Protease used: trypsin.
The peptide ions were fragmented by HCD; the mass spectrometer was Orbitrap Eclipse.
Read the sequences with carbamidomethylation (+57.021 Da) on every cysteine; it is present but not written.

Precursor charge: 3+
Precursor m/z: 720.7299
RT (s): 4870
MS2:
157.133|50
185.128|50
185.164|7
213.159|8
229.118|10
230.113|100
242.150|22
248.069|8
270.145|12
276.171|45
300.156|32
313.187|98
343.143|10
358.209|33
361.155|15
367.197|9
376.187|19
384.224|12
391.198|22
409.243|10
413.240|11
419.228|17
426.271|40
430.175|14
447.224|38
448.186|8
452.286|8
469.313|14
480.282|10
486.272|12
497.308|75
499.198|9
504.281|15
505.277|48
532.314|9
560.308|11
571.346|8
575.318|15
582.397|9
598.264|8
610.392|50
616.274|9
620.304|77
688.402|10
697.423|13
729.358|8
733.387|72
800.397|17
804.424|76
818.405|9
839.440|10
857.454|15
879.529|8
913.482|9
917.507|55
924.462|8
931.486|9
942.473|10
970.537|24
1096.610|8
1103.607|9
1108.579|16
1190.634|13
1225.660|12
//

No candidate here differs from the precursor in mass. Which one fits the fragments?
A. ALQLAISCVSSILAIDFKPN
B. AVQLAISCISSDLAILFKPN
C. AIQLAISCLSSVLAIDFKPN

AIQLAISCLSSVLAIDFKPN, choice C.

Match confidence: confident
Matched peaks:
ion	m/z
a(2)	157.133
b(2)	185.128
int VL-CO	185.164
int VL	213.159
int ID	229.118
y(2)	230.113
int IQ	242.150
int SC	248.069
int FK	276.171
int AID	300.156
b(3)	313.187
int ISC-H2O	343.143
y(3)	358.209
int ISC	361.155
y(6)++	367.197
int IDF	376.187
int DFK	391.198
b(4)-NH3	409.243
int LAID	413.240
b(4)	426.271
int AIDF	447.224
int SCLS	448.186
a(5)	469.313
b(5)-NH3	480.282
b(5)	497.308
int IDFK	504.281
y(4)	505.277
a(6)	582.397
b(6)	610.392
y(5)	620.304
b(7)	697.423
y(6)	733.387
y(7)	804.424
b(8)-H2O	839.440
b(8)	857.454
y(8)	917.507
b(9)	970.537
y(10)	1103.607
y(11)	1190.634
b(12)-H2O	1225.660